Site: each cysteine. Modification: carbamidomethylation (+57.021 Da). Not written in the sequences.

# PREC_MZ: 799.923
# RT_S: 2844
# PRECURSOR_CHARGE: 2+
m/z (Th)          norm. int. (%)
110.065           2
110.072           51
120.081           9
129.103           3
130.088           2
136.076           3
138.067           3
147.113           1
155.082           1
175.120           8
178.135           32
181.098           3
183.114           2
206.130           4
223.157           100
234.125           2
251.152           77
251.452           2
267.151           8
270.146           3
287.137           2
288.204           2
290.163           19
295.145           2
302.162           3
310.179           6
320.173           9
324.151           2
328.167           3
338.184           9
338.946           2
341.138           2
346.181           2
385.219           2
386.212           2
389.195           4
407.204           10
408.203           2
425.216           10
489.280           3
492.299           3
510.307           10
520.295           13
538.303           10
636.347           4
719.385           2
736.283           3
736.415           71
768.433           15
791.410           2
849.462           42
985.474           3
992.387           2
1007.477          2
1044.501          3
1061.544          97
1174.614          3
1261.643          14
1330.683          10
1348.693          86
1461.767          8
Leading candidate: HISSLPDNVFSNLR
Probability correct: 0.99
PTMs: none
Monoisotopic mass: 1597.8213 Da
Share of listed intensity explained: 70%
Backbone bonds with an ion: 10 of 13
Order not shown by the fragments: P6-D7, N8-V9, S11-N12
Fragment assignments:
110.072	imm. H
120.081	imm. F
175.120	y(1)
223.157	a(2)
251.152	b(2)
288.204	y(2)
320.173	b(3)-H2O
338.184	b(3)
385.219	y(3)-NH3
407.204	b(4)-H2O
425.216	b(4)
489.280	y(4)
510.307	a(5)
520.295	b(5)-H2O
538.303	b(5)
636.347	y(5)
791.410	precursor-NH3 2+
849.462	y(7)
1061.544	y(9)
1330.683	y(12)-H2O
1348.693	y(12)
1461.767	y(13)

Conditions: Sample source (organism): Homo sapiens. Peptides were fragmented with HCD.